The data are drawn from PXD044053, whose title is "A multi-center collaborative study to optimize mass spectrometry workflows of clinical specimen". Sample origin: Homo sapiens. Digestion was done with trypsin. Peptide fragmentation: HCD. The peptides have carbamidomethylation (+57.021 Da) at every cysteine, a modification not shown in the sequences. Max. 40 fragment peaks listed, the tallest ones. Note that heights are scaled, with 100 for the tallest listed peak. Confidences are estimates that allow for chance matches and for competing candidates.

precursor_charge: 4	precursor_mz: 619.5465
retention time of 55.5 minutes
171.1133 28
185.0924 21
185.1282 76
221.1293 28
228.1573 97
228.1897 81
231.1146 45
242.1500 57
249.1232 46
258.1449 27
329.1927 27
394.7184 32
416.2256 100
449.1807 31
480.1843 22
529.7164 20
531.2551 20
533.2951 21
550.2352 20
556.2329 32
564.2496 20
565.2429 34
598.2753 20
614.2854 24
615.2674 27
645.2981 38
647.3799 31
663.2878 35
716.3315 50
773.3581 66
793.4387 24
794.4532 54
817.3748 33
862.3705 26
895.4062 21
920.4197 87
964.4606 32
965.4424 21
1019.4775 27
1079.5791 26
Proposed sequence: ALGISPFHEHAEVVFTANDSGPR with an aluminium ion in place of three protons (+23.958 Da) (unlocalised) (toss-up, 40%)
Precursor neutral mass: 2474.157 Da
Fragment ions: {"416.2256": "y4", "185.1282": "b2", "242.1500": "b3", "716.3315": "y7", "645.2981": "y6", "817.3748": "y8", "964.4606": "y9", "329.1927": "y3", "258.1449": "internal GIS", "895.4062": "y16(2+)", "531.2551": "y5"}